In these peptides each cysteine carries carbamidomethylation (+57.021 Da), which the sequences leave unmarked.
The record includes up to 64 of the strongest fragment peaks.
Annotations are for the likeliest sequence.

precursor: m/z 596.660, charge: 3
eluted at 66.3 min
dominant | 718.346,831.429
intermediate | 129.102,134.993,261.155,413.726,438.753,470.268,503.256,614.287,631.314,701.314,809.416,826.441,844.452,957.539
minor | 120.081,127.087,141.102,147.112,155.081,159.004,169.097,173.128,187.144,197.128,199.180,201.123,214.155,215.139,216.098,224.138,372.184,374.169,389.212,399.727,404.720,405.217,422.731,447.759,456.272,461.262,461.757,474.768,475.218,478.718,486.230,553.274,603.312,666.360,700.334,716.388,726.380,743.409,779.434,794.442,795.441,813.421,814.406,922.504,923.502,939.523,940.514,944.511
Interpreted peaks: 147.112 y1+ | 261.155 y3+ | 389.212 y4+ | 503.256 y5+ | 631.314 y6+ | 718.346 y7+ | 831.429 y8+ | 944.511 y9+ | 743.409 b6+ | 844.452 b7+ | 422.731 b7++ | 957.539 b8+ | 129.102 y1-H2O+ | 372.184 y4-NH3+ | 486.230 y5-NH3+ | 614.287 y6-NH3+ | 700.334 y7-H2O+ | 701.314 y7-NH3+ | 813.421 y8-H2O+ | 814.406 y8-NH3+ | 224.138 b2-H2O+ | 726.380 b6-NH3+ | 826.441 b7-H2O+ | 413.726 b7-H2O++ | 939.523 b8-H2O+ | 940.514 b8-NH3+ | 470.268 b8-H2O++ | 214.155 a2+ | 173.128 LS-CO internal | 187.144 TL-CO internal | 197.128 TL-H2O internal | 201.123 LS internal | 215.139 TL internal | 216.098 SQ internal | 374.169 PFE internal | 475.218 PFET internal | 120.081 immonium F
First choice: QLKPFETLLSQNQGGK, high, 99%
Mods: none; Bond coverage: 9 of 15; From protein: Glutathione S-transferase P (GSTP1, P09211); Location: 126-141; Protein's organism: Homo sapiens; Stretches of unproven order: Q1-E6

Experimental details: The sample was prepared from Homo sapiens. Experimental condition: strain: HEK293; material: cells; method: affinity purification LC-MS/MS, Q Exactive. MS2 fragmentation method: HCD.